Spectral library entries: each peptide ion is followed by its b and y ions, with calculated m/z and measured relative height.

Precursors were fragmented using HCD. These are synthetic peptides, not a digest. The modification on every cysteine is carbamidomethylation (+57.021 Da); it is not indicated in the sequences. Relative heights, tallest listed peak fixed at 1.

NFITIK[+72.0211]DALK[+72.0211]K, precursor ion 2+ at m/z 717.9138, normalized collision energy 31
147.113 (I=0.811)(y1) 262.119 (I=1.000)(b2)
347.229 (I=0.534)(y2) 375.203 (I=0.488)(b3)
395.229 (I=0.021)(b6++) 423.750 (I=0.027)(y6++)
460.313 (I=0.126)(y3) 476.250 (I=0.300)(b4)
531.350 (I=0.216)(y4) 544.803 (I=0.012)(b9++)
646.377 (I=0.246)(y5) 846.493 (I=0.270)(y6)
904.477 (I=0.008)(b7) 959.577 (I=0.168)(y7)
1060.625 (I=0.806)(y8) 1173.709 (I=0.249)(y9)

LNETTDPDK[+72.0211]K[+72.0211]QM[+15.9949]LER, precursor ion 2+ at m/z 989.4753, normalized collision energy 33
175.119 (I=0.833)(y1) 228.134 (I=0.588)(b2)
304.162 (I=0.169)(y2) 357.177 (I=0.294)(b3)
417.246 (I=0.172)(y3) 652.829 (I=0.274)(y9++)
692.340 (I=0.218)(y5) 892.456 (I=0.228)(y6)
1092.572 (I=0.153)(y7) 1304.651 (I=1.000)(y9)
1419.678 (I=0.179)(y10) 1520.726 (I=0.136)(y11)

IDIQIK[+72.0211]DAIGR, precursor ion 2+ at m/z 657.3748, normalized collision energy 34
175.119 (I=0.124)(y1) 229.118 (I=0.409)(b2)
232.140 (I=0.232)(y2) 342.202 (I=0.157)(b3)
345.224 (I=0.086)(y3) 366.206 (I=0.031)(y6++)
416.262 (I=0.351)(y4) 422.748 (I=0.030)(y7++)
470.261 (I=0.161)(b4) 486.777 (I=0.026)(y8++)
531.289 (I=0.410)(y5) 543.319 (I=0.017)(y9++)
583.345 (I=0.025)(b5) 731.405 (I=0.908)(y6)
844.489 (I=1.000)(y7) 969.525 (I=0.011)(b8)
972.547 (I=0.576)(y8) 1085.631 (I=0.225)(y9)
1200.658 (I=0.272)(y10)

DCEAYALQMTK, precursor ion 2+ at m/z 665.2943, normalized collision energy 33
147.113 (I=0.215)(y1) 248.160 (I=0.268)(y2)
276.065 (I=1.000)(b2) 379.201 (I=0.490)(y3)
405.107 (I=0.619)(b3) 476.145 (I=0.277)(b4)
507.260 (I=0.390)(y4) 620.344 (I=0.455)(y5)
639.208 (I=0.034)(b5) 691.381 (I=0.745)(y6)
710.245 (I=0.047)(b6) 823.329 (I=0.023)(b7)
854.444 (I=0.916)(y7) 925.481 (I=0.770)(y8)
1054.524 (I=0.558)(y9)

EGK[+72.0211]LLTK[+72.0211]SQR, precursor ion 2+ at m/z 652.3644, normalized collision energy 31
175.119 (I=0.228)(y1) 187.071 (I=0.014)(b2)
303.178 (I=0.075)(y2) 346.190 (I=0.016)(y5++)
387.187 (I=0.724)(b3) 390.210 (I=0.293)(y3)
402.732 (I=0.018)(y6++) 500.271 (I=0.114)(b4)
501.279 (I=0.017)(b8++) 587.843 (I=0.003)(y9++)
590.326 (I=0.294)(y4) 613.356 (I=0.023)(b5)
691.373 (I=0.949)(y5) 714.403 (I=0.010)(b6)
804.457 (I=1.000)(y6) 917.541 (I=0.621)(y7)
1001.551 (I=0.011)(b8) 1117.658 (I=0.017)(y8)
1129.610 (I=0.013)(b9) 1174.679 (I=0.004)(y9)